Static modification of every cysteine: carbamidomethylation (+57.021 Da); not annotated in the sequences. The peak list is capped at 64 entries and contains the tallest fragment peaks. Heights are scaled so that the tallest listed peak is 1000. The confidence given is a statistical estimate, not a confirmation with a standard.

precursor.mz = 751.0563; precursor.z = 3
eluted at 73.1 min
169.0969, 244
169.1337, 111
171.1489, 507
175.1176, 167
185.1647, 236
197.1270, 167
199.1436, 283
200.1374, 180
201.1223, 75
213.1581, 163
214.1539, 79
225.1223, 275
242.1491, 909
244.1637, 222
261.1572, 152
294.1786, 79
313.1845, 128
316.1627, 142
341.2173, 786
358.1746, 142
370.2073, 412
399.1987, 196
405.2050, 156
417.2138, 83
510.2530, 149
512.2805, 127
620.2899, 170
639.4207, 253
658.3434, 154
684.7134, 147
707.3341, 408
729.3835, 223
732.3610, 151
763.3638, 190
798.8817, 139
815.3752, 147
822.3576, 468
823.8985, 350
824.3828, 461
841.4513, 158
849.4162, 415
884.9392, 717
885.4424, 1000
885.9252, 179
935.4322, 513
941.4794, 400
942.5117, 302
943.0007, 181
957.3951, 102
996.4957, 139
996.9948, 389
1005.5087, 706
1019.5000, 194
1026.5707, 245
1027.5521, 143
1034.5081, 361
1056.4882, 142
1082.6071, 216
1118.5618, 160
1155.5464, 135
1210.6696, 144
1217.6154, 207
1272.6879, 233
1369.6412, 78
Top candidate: LQQLATAGVDVVVLDSSQGNSK plus a sodium ion in place of a proton (+21.982 Da), site not determined
Probability: 90%
Not ruled out: none close
Protein's organism: Nasonia vitripennis
Precursor neutral mass: 2250.147 Da
What each peak is:
169.0969, 244 "?"
169.1337, 111 "?"
171.1489, 507 "internal VV-CO"
175.1176, 167 "?"
185.1647, 236 "internal VL-CO"
197.1270, 167 "?"
199.1436, 283 "internal VV"
200.1374, 180 "?"
201.1223, 75 "?"
213.1581, 163 "internal VL"
214.1539, 79 "a2"
225.1223, 275 "b2-NH3"
242.1491, 909 "b2"
244.1637, 222 "?"
261.1572, 152 "?"
294.1786, 79 "?"
313.1845, 128 "internal QLA"
316.1627, 142 "?"
341.2173, 786 "?"
358.1746, 142 "?"
370.2073, 412 "b3"
399.1987, 196 "?"
405.2050, 156 "y4"
417.2138, 83 "?"
510.2530, 149 "?"
512.2805, 127 "?"
620.2899, 170 "y6"
639.4207, 253 "?"
658.3434, 154 "?"
684.7134, 147 "?"
707.3341, 408 "y7"
729.3835, 223 "?"
732.3610, 151 "?"
763.3638, 190 "y15²⁺"
798.8817, 139 "y16²⁺"
815.3752, 147 "?"
822.3576, 468 "y8"
823.8985, 350 "?"
824.3828, 461 "?"
841.4513, 158 "?"
849.4162, 415 "y17²⁺"
884.9392, 717 "y18²⁺"
885.4424, 1000 "y18²⁺+i"
885.9252, 179 "?"
935.4322, 513 "y9"
941.4794, 400 "y19²⁺"
942.5117, 302 "?"
943.0007, 181 "?"
957.3951, 102 "?"
996.4957, 139 "y20-H2O²⁺"
996.9948, 389 "y20-NH3²⁺"
1005.5087, 706 "y20²⁺"
1019.5000, 194 "b10"
1026.5707, 245 "?"
1027.5521, 143 "?"
1034.5081, 361 "y10"
1056.4882, 142 "?"
1082.6071, 216 "?"
1118.5618, 160 "b11"
1155.5464, 135 "?"
1210.6696, 144 "?"
1217.6154, 207 "?"
1272.6879, 233 "?"
1369.6412, 78 "y13"

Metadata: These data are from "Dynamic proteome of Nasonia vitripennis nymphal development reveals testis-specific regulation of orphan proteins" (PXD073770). Biological source: Nasonia vitripennis. The proteins were cleaved with trypsin. For these measurements the instrument was Q Exactive HF.